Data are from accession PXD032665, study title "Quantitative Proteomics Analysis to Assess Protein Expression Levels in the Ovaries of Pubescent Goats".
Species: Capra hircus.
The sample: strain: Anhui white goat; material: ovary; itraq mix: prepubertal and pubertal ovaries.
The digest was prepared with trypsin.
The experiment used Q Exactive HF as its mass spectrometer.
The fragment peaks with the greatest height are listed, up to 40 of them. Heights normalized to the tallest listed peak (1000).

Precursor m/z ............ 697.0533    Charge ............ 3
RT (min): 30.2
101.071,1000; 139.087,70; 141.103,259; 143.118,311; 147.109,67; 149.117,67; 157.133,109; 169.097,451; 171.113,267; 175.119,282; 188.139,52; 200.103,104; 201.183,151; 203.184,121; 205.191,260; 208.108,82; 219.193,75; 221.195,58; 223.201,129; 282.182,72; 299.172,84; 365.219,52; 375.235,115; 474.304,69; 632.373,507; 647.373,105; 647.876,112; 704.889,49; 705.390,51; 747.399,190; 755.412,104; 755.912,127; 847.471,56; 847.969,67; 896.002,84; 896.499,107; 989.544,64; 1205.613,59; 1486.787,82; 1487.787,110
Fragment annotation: 101.071 -> immonium Q, 143.118 -> a2, 171.113 -> b2, 175.119 -> y1, 282.182 -> internal PAI, 299.172 -> b3, 375.235 -> y3, 474.304 -> y4, 632.373 -> y6, 647.373 -> y9^2, 647.876 -> y9^2 13C, 704.889 -> y10^2, 705.390 -> y10^2 13C, 747.399 -> y7, 755.412 -> y11^2, 755.912 -> y11^2 13C, 847.471 -> y13^2, 847.969 -> y13^2 13C, 896.002 -> y14^2, 896.499 -> y14^2 13C
Proposed peptide: VAQPAITDNK[iTRAQ8plex]DGTVTVR
Reliability: confident, 99%
Modified residues: an iTRAQ 8-plex tag on K10 | Elemental formula: C82[13C]7H153N26[15N]O30 | Calculated monoisotopic mass: 2088.1482 Da | Precursor error: -4.8 ppm | Backbone bonds with an ion: 11 of 16 | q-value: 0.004 | Stretches of unproven order: V1-A2, A5-I6, N9-K10, G12-T13, T15-V16